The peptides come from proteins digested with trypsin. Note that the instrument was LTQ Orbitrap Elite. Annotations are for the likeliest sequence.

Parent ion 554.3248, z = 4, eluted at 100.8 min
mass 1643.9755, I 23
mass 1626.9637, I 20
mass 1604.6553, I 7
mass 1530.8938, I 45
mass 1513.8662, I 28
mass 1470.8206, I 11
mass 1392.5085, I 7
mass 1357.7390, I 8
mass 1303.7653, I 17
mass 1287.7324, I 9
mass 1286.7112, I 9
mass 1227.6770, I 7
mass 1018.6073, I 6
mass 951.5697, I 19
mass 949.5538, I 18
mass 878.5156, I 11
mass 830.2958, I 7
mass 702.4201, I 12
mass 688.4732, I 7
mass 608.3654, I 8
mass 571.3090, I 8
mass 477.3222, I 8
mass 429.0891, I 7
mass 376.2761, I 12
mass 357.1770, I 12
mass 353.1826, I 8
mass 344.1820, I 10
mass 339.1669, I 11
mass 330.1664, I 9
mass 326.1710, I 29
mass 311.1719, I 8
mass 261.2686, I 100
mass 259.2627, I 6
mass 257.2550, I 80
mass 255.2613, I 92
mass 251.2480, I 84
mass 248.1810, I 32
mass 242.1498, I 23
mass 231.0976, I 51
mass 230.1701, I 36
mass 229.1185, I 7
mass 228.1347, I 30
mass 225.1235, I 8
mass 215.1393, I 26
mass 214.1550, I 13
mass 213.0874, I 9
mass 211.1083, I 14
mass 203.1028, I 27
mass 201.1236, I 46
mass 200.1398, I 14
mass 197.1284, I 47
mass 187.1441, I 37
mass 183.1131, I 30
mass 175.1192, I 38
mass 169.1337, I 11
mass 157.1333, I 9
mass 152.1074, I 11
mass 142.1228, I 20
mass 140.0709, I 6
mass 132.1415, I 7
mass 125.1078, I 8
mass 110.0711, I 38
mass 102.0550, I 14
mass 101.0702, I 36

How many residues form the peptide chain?
It has 17 residues.

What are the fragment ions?
y1 175.1192; y3 688.4732; y9 1303.7653; y11 1530.8938; y12 1643.9755; b2 215.1393; b3 344.1820; b5 571.3090; y11-NH3 1513.8662; y12-NH3 1626.9637; b2-H2O 197.1284; b3-H2O 326.1710; a2 187.1441; int TEV 330.1664; int EVQ-H2O 339.1669; int EVQ 357.1770; immonium Q 101.0702; immonium E 102.0550; intact tag 230.1701

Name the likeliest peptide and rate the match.
LTEVQLQVTALTNDK(+229.16)RR
Confidence: secure

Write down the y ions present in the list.
y1, y3, y9, y11 and y12.

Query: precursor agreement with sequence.
The calculated m/z equals 554.3246; accordingly, the error equals +0.3 ppm.